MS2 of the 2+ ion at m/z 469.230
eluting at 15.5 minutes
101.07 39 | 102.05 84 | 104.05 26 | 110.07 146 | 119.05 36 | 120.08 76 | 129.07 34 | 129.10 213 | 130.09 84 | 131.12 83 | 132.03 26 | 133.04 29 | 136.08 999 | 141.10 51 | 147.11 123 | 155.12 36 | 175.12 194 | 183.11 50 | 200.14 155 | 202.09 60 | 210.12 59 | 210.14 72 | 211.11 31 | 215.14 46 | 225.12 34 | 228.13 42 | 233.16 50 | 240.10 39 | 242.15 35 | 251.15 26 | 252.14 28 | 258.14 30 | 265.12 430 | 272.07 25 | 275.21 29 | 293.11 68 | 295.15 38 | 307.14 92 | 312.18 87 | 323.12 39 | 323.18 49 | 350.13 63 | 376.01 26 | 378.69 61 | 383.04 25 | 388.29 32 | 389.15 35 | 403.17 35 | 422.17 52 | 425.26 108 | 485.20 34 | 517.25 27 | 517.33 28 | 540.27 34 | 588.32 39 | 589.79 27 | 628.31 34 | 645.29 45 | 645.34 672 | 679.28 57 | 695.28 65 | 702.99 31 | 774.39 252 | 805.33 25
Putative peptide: YEGYLHR
Assignment confidence: 99%
Elemental formula: C43H60N12O12
Monoisotopic mass: 936.4454 Da
Cleavages seen: 6 of 6
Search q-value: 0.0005
Source protein: Spectrin beta chain (LOC116290061, A0A6P8HCV3)
Neutral mass: 936.445 Da
Residues the ladder does not order: none
Peak labels: imm(E) (102.05) | imm(H) (110.07) | imm(Y) (136.08) | y1 (175.12) | LH internal (251.15) | a2 (265.12) | b2 (293.11) | y2-NH3 (295.15) | y2 (312.18) | y5++ (323.18) | b3 (350.13) | y6-H2O++ (378.69) | y3 (425.26) | y4 (588.32) | y5-NH3 (628.31) | y5 (645.34) | y6 (774.39)

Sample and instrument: Sample species: Actinia fragacea. The sample: extract: SDT buffer protein extract, trypsin digest. Protein cleavage by trypsin. MS/MS acquired on Q Exactive HF.